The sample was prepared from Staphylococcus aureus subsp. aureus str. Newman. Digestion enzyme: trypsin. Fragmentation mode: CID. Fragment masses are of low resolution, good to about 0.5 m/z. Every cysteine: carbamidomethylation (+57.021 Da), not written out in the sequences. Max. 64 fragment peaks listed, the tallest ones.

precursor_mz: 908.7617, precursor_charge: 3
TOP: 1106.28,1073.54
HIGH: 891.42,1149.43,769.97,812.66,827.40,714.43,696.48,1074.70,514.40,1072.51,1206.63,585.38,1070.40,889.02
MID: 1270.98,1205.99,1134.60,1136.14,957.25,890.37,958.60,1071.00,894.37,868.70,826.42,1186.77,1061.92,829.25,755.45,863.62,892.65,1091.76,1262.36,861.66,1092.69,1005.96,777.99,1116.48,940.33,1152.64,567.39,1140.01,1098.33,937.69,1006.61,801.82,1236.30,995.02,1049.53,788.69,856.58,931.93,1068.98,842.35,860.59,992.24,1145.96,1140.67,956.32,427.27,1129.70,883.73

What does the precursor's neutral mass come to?
2723.263 Da, obtained as 3 × (m/z − 1.00728).

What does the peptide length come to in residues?
23 residues.

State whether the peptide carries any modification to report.
Yes. To be listed: a heavy SILAC label on K5 and a heavy SILAC label on R23.

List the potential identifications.
ESQDK[Label:13C(6)15N(2)]NDVDLQEEIDMLEASLER[Label:13C(6)15N(4)] (0.99)

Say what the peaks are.
427.27 → y3
514.40 → y4
585.38 → y5
714.43 → y6
827.40 → y7
958.60 → y8
1073.54 → y9
1186.77 → y10
1152.64 → b10
769.97 → b13++
826.42 → b14++
1005.96 → b17++
1070.40 → b18++
1106.28 → b19++
1149.43 → b20++
567.39 → y5-H2O
1134.60 → b10-H2O
1140.67 → b20-H2O++
1074.70 → y9 isotope

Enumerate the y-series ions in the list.
y3, y4, y5, y6, y7, y8, y9 and y10.

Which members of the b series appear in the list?
b10, b13, b14, b17, b18, b19 and b20.

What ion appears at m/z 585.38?
The ion y5 gives the peak at m/z 585.38; it corresponds to the last 5 residues (ASLER), charge 1+.